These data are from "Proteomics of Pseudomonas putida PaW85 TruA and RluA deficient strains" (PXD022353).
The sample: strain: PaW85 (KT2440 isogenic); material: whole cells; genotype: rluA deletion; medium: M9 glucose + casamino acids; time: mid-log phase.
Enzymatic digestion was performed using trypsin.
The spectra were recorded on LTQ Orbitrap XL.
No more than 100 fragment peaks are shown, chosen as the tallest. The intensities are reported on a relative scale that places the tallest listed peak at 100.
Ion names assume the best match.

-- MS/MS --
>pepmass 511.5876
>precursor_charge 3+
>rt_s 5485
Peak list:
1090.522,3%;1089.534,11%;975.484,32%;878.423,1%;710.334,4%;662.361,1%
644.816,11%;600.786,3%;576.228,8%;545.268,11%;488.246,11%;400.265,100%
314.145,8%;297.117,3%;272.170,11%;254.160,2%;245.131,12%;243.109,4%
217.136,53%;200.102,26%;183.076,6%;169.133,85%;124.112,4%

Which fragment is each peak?
400.265 (y3 +PRK), 662.361 (y5 +FD), 878.423 (y7 +SE), 975.484 (y8 +P), 488.246 (y8^2), 1089.534 (y9 +N), 545.268 (y9^2), 644.816 (y11^2 +AQ), 710.334 (y12^2 +M), 245.131 (b2 +LM), 600.786 (y10-NH3^2), 217.136 (a2), 200.102 (internal AQ), 243.109 (internal QN), 254.160 (internal PR), 314.145 (internal AQN), 576.228 (internal PSEFD)

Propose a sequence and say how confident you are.
LMAQNPSEFDPRK (99%)

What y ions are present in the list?
y3, y5, y7, y8, y9, y11 and y12.

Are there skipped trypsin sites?
Uncut after R12; total 1.

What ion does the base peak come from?
The peak at m/z 400.265 is the ion y3, which here means the last 3 residues (PRK), charge 1+.

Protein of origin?
Fructose-1,6-bisphosphate aldolase (fba, Q88D67), residues 291 to 303.